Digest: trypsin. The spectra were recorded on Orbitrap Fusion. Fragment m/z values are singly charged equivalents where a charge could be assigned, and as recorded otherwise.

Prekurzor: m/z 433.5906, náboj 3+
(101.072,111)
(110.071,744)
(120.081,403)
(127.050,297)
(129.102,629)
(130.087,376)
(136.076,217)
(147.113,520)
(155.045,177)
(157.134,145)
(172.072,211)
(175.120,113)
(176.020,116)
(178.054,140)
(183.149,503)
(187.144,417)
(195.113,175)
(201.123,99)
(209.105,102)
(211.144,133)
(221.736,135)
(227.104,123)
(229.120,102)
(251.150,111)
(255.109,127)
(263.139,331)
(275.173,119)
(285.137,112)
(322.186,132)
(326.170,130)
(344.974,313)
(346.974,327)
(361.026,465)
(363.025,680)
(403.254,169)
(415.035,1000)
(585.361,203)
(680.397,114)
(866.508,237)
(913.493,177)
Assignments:
- y1, 147.113
- y3, 275.173
- b2, 211.144
- y1-H2O, 129.102
- y1-NH3, 130.087
- y2-NH3, 201.123
- a2, 183.149
- int. LHA, 322.186
- imm. H, 110.071
Peptide candidates:
#1 PLHALHLELGAK | 30%